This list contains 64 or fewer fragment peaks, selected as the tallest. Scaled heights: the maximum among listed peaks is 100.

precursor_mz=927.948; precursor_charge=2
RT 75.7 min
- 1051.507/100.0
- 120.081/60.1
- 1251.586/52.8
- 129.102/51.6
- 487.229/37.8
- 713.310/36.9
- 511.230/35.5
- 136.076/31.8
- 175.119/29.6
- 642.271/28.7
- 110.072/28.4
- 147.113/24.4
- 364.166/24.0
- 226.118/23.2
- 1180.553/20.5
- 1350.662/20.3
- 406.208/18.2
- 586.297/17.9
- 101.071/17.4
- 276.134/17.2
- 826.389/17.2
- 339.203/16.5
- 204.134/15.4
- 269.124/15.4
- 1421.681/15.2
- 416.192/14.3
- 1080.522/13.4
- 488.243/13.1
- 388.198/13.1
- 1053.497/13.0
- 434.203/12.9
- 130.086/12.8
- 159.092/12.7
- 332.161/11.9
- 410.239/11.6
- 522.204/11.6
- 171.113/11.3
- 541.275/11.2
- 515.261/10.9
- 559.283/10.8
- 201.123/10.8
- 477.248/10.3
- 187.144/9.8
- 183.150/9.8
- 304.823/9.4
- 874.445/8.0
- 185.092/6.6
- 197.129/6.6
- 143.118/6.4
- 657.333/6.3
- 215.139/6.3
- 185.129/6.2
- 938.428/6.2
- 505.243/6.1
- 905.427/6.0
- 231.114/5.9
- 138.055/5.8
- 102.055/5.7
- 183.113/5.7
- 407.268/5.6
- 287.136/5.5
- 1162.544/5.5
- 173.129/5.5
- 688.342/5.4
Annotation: y9+ = 1051.507 | Imm-F = 120.081 | y11+ = 1251.586 | y1-H2O+ = 129.102 | b6-H2O+ = 487.229 | y6+ = 713.310 | y4+ = 511.230 | y5+ = 642.271 | y1+ = 147.113 | y3+ = 364.166 | int(PQ) = 226.118 | y10+ = 1180.553 | y12+ = 1350.662 | a5+ = 406.208 | b7-H2O+ = 586.297 | a2+ = 101.071 | int(GFA) = 276.134 | y7+ = 826.389 | int(PQI) = 339.203 | y2+ = 204.134 | b4-H2O+ = 269.124 | y13+ = 1421.681 | b5-H2O+ = 416.192 | b5+ = 434.203 | y1-NH3+ = 130.086 | int(PQIA) = 410.239 | int(AV) = 171.113 | a6+ = 477.248 | int(AV-CO) = 143.118 | b8-H2O+ = 657.333 | int(IA) = 185.129 | b6+ = 505.243 | Imm-E = 102.055 | b4+ = 287.136 | y10-H2O+ = 1162.544
Interpretation: AGTGFAVAEPQIAMFC[Carbamidomethyl]GK
P(correct): 0.99
Modified residues: carbamidomethylation on C16
Theoretical neutral mass: 1853.8804 Da
Backbone bonds with an ion: 13 of 17
Source protein: Amyloid beta precursor like protein 2 (APLP2, Q06481)
Protein positions: 41-58
Stretches of unproven order: A1-G4, P10-Q11

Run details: Species sampled: Homo sapiens. Sample conditions: material: liver tissue; method: LC-MS/MS, Q Exactive HF. Spectra were acquired by HCD fragmentation.